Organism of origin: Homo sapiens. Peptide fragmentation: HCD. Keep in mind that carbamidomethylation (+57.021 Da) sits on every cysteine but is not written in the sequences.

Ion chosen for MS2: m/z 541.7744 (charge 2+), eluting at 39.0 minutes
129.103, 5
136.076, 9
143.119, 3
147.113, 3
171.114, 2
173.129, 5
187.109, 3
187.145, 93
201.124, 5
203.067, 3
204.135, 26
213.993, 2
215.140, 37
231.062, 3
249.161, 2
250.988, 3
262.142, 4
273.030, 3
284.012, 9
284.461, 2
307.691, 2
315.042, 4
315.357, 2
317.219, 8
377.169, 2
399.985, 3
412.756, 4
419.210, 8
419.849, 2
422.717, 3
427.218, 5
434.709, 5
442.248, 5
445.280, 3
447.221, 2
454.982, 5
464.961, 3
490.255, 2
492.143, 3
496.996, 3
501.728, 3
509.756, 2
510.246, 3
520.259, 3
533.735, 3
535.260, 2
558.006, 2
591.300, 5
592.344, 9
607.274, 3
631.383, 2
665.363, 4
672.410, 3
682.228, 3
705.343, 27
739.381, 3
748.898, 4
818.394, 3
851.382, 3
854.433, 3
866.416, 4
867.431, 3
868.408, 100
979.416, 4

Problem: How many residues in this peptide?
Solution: 9 amino acid residues.

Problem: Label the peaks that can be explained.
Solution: 147.113 y1 +K, 262.142 y2 +D, 377.169 y3 +D, 490.255 y4 +L, 591.300 y5 +T, 705.343 y6 +N, 868.408 y7 +Y, 434.709 y7++, 215.140 b2 +TL, 129.103 y1-H2O, 851.382 y7-NH3, 187.145 a2, 203.067 int(DD-CO), 231.062 int(DD), 136.076 imm. Y

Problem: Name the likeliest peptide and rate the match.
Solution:
* TLYNTLDDK	0.99

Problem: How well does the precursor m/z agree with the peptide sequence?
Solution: Calc. m/z 541.7719, error +4.7 ppm.

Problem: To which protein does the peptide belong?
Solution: Coiled-coil domain-containing protein 93 (CCDC93, Q567U6), residues 520 to 528.

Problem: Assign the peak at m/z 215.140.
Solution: That peak, m/z 215.140, is b2: the first 2 residues (TL), charge 1+.